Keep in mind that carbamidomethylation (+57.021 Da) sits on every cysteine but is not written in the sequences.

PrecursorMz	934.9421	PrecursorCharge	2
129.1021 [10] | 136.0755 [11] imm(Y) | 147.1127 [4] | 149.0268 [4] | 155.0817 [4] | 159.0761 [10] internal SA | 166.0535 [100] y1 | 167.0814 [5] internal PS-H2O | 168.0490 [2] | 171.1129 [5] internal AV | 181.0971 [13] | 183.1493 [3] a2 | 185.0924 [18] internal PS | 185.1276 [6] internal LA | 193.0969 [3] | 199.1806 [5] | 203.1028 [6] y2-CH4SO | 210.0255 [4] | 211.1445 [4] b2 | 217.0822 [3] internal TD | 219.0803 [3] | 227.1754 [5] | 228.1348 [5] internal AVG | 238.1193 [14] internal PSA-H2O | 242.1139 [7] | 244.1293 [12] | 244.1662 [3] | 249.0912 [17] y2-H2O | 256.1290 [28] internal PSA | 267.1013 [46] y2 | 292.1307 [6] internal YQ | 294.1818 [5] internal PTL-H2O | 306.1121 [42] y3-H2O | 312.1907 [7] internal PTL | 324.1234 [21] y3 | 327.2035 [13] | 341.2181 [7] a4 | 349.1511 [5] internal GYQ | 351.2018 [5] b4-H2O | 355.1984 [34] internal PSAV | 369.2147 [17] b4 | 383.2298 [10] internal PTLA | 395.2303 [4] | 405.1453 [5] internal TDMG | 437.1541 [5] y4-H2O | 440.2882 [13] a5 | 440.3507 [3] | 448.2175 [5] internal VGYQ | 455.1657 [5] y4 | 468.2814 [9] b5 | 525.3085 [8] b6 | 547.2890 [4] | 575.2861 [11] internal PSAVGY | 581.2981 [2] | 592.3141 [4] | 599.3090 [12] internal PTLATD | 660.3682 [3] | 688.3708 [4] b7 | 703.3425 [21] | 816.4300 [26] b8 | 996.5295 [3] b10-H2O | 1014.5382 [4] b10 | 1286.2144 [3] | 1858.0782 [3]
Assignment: IPSAVGYQPTLATDMGTM(+15.99)
Assignment confidence: 0.99
Modifications: oxidation on M18 | Formula: C80H129N19O28S2 | Calculated monoisotopic mass: 1867.8696 Da | Precursor mass error: +0.0 ppm | Backbone bonds with an ion: 11 of 17 | Source protein: ATP synthase F(1) complex catalytic subunit beta, mitochondrial (Atp5f1b, P56480) | Species: Mus musculus | Order not fixed by the main ion series: I1-P2, S3-A4, P9-T10, L11-D14

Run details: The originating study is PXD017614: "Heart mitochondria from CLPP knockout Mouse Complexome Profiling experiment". The sample comes from Mus musculus. Sample details: material: heart mitochondria; extract: digitonin, BN-PAGE gel slices. Digest: trypsin. For these measurements the instrument was Q Exactive. Fragments with a clear isotope pattern were recalculated as singly charged ions.